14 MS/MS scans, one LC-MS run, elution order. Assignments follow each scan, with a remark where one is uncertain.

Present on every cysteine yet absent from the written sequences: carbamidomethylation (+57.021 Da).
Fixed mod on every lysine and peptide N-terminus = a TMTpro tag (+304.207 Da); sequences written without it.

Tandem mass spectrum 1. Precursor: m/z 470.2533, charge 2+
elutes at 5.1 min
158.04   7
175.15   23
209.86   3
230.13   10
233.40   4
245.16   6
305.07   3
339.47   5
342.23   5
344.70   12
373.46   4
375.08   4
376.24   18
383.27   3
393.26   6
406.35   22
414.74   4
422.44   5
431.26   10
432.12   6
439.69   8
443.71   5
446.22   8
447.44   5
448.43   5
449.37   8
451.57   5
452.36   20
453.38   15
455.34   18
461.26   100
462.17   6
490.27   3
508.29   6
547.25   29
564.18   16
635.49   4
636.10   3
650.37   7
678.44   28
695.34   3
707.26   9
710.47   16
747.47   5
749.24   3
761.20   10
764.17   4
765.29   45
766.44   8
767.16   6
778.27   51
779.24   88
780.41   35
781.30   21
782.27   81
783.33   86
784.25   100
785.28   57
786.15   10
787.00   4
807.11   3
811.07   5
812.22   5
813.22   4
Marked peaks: nothing assigned
Candidate: no reliable match

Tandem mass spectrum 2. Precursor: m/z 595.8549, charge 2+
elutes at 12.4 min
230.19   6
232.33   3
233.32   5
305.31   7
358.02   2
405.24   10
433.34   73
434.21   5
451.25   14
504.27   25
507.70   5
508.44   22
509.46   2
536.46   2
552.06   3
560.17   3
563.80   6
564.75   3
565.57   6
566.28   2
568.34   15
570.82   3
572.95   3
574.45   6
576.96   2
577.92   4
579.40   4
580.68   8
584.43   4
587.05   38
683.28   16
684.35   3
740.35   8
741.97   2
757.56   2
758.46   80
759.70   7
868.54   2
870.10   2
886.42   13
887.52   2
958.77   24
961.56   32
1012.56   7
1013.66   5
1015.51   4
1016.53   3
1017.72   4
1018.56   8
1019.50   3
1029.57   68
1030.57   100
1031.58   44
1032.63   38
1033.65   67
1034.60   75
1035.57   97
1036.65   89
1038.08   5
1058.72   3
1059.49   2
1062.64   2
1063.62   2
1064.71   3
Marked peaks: nothing assigned
Candidate: not identified

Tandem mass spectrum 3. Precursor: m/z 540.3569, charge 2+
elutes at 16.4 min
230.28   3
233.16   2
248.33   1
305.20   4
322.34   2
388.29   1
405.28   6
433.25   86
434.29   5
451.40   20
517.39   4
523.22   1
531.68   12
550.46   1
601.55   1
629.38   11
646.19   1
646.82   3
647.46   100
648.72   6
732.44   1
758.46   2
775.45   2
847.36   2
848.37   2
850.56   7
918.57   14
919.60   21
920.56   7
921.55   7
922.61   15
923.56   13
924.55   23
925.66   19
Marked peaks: nothing assigned
Candidate: unidentified

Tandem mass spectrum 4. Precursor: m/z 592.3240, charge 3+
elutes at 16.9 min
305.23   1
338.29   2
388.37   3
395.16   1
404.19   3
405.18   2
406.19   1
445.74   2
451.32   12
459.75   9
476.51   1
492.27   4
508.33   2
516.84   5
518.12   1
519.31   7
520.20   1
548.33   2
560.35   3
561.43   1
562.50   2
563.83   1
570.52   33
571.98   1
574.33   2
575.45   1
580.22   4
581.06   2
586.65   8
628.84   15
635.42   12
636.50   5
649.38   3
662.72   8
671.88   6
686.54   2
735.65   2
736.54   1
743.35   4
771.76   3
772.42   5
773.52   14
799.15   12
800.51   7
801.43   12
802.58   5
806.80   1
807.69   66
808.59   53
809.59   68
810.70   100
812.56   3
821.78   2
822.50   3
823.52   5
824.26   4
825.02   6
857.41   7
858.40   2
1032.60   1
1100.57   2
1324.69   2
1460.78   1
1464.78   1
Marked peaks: y1 +K 451.32 | y2 +E 580.22 | y3 +Y 743.35 | y4 +N 857.41 | y6 +NE 1100.57 | y7(2+) +R 628.84 | y8(2+) +D 686.54 | b1 +V 404.19 | b2 +D 519.31 | b3(2+) +R 338.29 | b5(2+) +NE 459.75 | b6 +N 1032.60 | b6(2+) 516.84 | b8 +YE 1324.69 | b8(2+) 662.72 | b4-NH3 772.42 | parent-H2O(3+) 586.65 | b2 isotope 520.20 | y2 isotope 581.06 | y4 isotope 858.40
Candidate: VDRNENYEK, 0.90
Elemental formula: C64[13C]14H125N17[15N]4O25
Error: -0.3 ppm
Species: Mus musculus

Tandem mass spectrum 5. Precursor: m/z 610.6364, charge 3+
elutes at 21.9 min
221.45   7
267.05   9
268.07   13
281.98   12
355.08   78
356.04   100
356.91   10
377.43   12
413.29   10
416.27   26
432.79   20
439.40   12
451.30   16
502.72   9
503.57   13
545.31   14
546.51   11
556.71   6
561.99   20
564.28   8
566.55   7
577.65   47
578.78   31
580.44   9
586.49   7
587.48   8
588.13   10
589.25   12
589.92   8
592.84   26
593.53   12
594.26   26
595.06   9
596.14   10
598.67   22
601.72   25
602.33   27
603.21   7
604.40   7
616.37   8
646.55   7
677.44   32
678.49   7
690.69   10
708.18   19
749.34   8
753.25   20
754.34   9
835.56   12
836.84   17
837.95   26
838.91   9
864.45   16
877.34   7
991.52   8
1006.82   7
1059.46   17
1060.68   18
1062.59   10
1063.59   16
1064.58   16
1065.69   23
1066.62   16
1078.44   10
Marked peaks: y4 416.27 | y5 +E 545.31 | y6 +A 616.37 | y7 +H 753.25 | y7(2+) 377.43 | y11(2+) 577.65 | b4 677.44 | b6 +AE 877.34 | b7(2+) +E 503.57 | b11(2+) 708.18 | b8-H2O 1059.46 | b4 isotope 678.49 | y7 isotope 754.34
Candidate: DAADAEEAHAEGLAR, 0.99
Elemental formula: C69[13C]7H121N21[15N]2O29
Error: -0.1 ppm
Species: Mus musculus

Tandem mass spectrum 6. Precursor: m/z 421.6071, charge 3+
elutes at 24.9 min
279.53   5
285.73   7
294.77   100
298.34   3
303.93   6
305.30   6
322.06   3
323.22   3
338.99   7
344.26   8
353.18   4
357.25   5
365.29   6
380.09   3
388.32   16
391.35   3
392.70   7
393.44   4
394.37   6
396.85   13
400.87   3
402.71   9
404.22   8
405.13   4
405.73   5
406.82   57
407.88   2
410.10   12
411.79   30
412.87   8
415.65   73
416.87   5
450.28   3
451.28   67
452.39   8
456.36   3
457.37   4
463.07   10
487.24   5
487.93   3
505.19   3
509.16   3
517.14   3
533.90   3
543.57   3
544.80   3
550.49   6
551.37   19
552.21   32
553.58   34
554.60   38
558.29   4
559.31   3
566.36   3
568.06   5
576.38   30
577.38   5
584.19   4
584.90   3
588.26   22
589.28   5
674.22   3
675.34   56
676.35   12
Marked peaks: nothing assigned
Candidate: unidentified

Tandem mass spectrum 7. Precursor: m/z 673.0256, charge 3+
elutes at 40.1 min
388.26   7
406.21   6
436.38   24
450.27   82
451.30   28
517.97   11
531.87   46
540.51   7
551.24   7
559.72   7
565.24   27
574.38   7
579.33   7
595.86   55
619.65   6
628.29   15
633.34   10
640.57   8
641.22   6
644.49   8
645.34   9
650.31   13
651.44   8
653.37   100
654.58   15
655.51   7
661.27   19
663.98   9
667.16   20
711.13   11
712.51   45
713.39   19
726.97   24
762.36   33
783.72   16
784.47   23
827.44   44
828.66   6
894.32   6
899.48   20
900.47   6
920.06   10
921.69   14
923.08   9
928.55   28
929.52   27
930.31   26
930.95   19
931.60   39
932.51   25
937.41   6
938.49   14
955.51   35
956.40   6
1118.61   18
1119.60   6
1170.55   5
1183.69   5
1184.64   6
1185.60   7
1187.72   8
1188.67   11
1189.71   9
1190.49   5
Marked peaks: y1 +K 451.30 | y2 +N 565.24 | y3 +F 712.51 | y4 +D 827.44 | y5 +Q 955.51 | y6 +Y 1118.61 | y6(2+) 559.72 | y7(2+) +H 628.29 | b1 +T 406.21 | b3 +VQ 633.34 | b4 +E 762.36 | b5 +H 899.48 | b5(2+) 450.27 | b6(2+) +Y 531.87 | b7(2+) +Q 595.86 | b8(2+) +D 653.37 | b9(2+) +F 726.97 | b10(2+) +N 783.72 | y5-NH3 938.49 | b8-H2O(2+) 644.49 | parent-H2O(3+) 667.16 | y3 isotope 713.39 | b5 isotope 900.47 | y5 isotope 956.40 | y6 isotope 1119.60
Candidate: TVQEHYQDFNK, 0.99
Elemental formula: C78[13C]14H139N19[15N]4O27
Error: -0.6 ppm
Species: Mus musculus

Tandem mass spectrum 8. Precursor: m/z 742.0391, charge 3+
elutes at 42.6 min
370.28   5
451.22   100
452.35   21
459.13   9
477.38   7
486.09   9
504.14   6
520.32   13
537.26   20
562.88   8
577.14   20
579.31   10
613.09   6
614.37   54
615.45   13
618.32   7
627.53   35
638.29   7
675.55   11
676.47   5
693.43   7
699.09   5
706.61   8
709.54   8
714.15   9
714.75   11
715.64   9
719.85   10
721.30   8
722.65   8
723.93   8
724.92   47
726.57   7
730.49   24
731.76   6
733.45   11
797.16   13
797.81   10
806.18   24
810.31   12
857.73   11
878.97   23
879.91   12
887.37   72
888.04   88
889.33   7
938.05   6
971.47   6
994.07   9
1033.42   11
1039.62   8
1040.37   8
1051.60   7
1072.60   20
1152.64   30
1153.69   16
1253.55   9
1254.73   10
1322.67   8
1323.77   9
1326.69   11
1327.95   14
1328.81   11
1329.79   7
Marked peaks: y1 +K 451.22 | y2 +Y 614.37 | y4 +DQ 857.73 | y5 +N 971.47 | y6 +T 1072.60 | b3 +M[Oxidation]DA 638.29 | b5 +TA 810.31 | b7 +ND 1039.62 | b7(2+) 520.32 | b8 +I 1152.64 | b8(2+) 577.14 | b9 +T 1253.55 | b9(2+) 627.53 | b12(2+) +NDQ 806.18 | y9-H2O(2+) 699.09 | b4-H2O 721.30 | b9-H2O(2+) 618.32 | b10-H2O(2+) 675.55 | b12-H2O(2+) 797.16 | b13(2+) or y13(2+) 887.37 | y2 isotope 615.45 | b8 isotope 1153.69
Candidate: M[Oxidation]DATANDITNDQYK, 0.99
Elemental formula: C81[13C]14H152N20[15N]4O34S
Error: -0.9 ppm
Species: Mus musculus

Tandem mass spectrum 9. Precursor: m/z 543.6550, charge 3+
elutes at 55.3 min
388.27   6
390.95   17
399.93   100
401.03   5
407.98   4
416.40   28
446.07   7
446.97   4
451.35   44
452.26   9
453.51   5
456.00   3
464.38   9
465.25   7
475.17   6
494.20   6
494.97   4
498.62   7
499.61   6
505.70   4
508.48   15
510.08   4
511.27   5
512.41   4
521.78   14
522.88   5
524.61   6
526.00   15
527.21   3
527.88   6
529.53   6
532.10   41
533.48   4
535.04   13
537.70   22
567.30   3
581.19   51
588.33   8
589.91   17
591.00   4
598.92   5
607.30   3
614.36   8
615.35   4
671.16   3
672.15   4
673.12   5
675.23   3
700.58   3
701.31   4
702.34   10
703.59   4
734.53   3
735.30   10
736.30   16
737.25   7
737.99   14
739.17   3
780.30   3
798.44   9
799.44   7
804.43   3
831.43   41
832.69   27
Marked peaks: y1 +K 451.35 | y2 +Y 614.36 | y3 +S 701.31 | y4 +P 798.44 | y4(2+) 399.93 | y5(2+) +E 464.38 | y6(2+) +N 521.78 | b3 +AVI 588.33 | b4 +N 702.34 | b5 +E 831.43 | b5(2+) 416.40 | b7(2+) +PS 508.48 | b8(2+) +Y 589.91 | parent-H2O(3+) 537.70 | y1 isotope 452.26 | y2 isotope 615.35
Candidate: AVINEPSYK, 0.99
Elemental formula: C62[13C]14H123N13[15N]4O21
Error: +0.1 ppm
Species: Mus musculus

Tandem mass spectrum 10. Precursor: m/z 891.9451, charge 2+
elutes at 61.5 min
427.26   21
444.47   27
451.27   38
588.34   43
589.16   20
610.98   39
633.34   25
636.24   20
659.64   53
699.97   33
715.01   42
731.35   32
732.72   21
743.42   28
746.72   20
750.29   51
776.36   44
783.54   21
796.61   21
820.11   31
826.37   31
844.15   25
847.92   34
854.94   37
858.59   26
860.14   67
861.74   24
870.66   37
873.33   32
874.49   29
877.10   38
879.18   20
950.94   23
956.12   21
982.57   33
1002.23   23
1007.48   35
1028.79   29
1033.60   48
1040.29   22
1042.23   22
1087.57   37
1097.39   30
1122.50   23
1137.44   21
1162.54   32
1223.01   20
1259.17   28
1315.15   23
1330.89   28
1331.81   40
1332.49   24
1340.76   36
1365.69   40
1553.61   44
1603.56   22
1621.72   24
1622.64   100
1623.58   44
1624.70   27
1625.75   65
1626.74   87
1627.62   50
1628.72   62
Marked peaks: y6 750.29 | y7 +E 879.18 | y8 +Q 1007.48 | y9 +D 1122.50 | y11 +NE 1365.69 | b4 776.36 | b6 +QE 1033.60 | b7 +E 1162.54 | a3 633.34
Candidate: INEDQEEEAVFR, 0.90
Elemental formula: C70[13C]7H120N18[15N]2O28
Error: -0.0 ppm
Species: Mus musculus

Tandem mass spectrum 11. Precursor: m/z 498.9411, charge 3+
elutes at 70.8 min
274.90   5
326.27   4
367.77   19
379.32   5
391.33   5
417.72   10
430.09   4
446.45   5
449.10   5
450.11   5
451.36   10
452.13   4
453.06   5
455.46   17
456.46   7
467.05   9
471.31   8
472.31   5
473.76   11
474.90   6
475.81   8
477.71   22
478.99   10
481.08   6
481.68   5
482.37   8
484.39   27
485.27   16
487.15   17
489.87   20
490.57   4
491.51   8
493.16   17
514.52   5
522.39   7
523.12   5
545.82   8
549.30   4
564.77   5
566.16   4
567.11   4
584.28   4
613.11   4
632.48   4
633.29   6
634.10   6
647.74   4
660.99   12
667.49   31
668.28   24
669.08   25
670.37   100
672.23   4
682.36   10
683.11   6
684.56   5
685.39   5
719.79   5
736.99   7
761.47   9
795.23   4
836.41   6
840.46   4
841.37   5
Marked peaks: nothing assigned
Candidate: unidentified

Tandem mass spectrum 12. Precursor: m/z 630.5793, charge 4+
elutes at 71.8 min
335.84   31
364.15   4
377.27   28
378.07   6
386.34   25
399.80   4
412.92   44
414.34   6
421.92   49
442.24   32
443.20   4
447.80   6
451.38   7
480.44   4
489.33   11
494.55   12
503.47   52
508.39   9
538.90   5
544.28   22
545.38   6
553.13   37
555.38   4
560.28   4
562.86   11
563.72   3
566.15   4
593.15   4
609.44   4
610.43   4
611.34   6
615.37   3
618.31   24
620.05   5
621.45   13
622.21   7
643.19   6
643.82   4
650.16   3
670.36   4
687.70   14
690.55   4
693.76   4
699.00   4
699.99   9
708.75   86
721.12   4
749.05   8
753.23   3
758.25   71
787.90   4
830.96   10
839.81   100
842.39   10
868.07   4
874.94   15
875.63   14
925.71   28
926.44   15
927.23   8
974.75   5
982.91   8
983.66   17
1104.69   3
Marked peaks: y5 544.28 | y10(2+) 562.86 | y12(2+) +YQ 708.75 | y13(2+) +V 758.25 | y14(2+) +Y 839.81 | y15(2+) +A 874.94 | y16(2+) +T 925.71 | y17(2+) +D 982.91 | b1 +H 442.24 | b2 +I 555.38 | b3 +D 670.36 | b3(2+) 335.84 | b4(2+) +T 386.34 | b5 +A 842.39 | b5(2+) 421.92 | b6(2+) +Y 503.47 | b7 +V 1104.69 | b7(2+) 553.13 | a1 414.34 | y11-NH3(2+) or y11-H2O(2+) 618.31 | b10(2+) or y13-H2O(2+) 749.05 | b1 isotope 443.20 | y5 isotope 545.38
Candidate: HIDTAYVYQTENHVGQAIR, 0.99
Elemental formula: C105[13C]7H172N30[15N]2O34
Error: -0.3 ppm
Species: Mus musculus

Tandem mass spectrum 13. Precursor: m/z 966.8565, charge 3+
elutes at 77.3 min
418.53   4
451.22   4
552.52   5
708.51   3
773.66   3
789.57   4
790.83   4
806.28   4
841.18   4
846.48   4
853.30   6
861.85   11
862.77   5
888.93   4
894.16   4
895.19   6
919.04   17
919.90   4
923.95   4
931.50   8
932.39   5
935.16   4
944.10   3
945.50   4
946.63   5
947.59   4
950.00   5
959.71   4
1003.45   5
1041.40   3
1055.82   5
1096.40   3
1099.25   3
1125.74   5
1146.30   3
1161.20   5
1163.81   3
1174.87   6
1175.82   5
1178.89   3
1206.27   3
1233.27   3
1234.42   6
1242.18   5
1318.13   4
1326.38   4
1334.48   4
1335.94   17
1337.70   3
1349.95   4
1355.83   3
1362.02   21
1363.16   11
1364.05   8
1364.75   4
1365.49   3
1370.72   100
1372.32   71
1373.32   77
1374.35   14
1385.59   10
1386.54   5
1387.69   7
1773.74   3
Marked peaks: y1 +K 451.22 | y2 +T 552.52 | y4 +GV 708.51 | y16(2+) 1055.82 | b5 789.57 | b8 +PYN 1163.81 | b13(2+) 861.85
Candidate: IASGRPYNPSMSRPDAWGVTK, 0.90
Elemental formula: C116[13C]14H206N32[15N]4O36S
Error: +0.3 ppm
Species: Mus musculus

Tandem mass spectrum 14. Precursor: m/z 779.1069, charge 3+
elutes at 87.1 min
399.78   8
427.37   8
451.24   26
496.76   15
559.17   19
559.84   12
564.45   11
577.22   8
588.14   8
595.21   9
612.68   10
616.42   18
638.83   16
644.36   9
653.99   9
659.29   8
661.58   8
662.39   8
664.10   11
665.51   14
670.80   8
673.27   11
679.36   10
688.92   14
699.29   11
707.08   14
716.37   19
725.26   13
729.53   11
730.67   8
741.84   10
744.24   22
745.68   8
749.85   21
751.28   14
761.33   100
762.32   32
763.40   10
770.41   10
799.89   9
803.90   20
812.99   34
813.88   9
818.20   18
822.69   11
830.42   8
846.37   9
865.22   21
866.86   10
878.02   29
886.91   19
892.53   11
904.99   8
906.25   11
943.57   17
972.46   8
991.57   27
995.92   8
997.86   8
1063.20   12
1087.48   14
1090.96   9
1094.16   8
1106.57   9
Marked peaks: y1 +K 451.24 | y6 991.57 | b9(2+) 616.42 | b14(2+) 892.53 | b4-H2O 659.29
Candidate: DGSIDLVINLPNNNTK, 0.90
Elemental formula: C89[13C]14H173N23[15N]4O33
Error: -2.2 ppm
Species: Mus musculus

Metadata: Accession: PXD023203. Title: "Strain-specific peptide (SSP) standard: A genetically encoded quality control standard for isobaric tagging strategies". In terms of species, the sample is from Mus musculus. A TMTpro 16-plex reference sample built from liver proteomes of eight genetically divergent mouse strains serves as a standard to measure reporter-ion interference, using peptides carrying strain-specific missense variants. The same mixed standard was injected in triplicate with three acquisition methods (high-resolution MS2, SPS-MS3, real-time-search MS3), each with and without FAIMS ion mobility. Sample conditions: material: liver; mixed channels: liver from 8 mouse strains (129S1/SvImJ, A/J, C57BL/6J, CAST/EiJ, NOD/ShiLtJ, NZO/HlLtJ, PWK/PhJ, WSB/EiJ). The enzyme used for digestion was trypsin. Acquisition details: instrument Orbitrap Eclipse, fragmentation CID. MS2 resolution: low (0.5 m/z tolerance).